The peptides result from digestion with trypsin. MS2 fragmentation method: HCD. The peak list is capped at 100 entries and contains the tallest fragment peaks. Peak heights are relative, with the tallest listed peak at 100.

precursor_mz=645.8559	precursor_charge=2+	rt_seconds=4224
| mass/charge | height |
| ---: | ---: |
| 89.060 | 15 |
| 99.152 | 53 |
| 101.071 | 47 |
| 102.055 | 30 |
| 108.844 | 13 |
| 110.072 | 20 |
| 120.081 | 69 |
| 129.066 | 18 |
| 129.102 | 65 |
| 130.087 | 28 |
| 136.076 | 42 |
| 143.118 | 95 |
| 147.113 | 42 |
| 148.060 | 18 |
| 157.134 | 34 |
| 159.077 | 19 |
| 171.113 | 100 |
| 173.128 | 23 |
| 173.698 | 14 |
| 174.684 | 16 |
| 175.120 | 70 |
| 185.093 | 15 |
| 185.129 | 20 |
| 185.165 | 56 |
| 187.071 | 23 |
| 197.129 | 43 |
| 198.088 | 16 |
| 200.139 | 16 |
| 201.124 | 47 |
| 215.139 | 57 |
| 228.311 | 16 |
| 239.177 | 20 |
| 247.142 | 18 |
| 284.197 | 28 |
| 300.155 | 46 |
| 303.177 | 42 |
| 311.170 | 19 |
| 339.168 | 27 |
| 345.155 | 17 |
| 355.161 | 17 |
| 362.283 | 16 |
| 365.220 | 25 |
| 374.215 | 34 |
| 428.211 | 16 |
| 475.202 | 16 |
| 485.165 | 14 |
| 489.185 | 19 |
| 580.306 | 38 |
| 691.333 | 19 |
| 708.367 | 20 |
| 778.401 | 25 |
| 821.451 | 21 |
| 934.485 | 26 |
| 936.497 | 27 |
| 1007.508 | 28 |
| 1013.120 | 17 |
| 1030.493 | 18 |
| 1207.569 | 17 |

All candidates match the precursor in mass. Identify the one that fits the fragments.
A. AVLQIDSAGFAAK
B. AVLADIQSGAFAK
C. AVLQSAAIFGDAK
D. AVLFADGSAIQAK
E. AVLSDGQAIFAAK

Option B: AVLADIQSGAFAK. b and y ions matched: 4 for A, 9 for B, 4 for C, 4 for D and 4 for E.

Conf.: 99%
Peaks accounted for:
147.113 → y1 +K
365.220 → y3 +FA
580.306 → y6 +SGA
708.367 → y7 +Q
821.451 → y8 +I
936.497 → y9 +D
1007.508 → y10 +A
171.113 → b2 +AV
284.197 → b3 +L
129.102 → y1-H2O
130.087 → y1-NH3
200.139 → y2-H2O
201.124 → y2-NH3
691.333 → y7-NH3
143.118 → a2
300.155 → int LAD
428.211 → int ADIQ
101.071 → immonium Q
120.081 → immonium F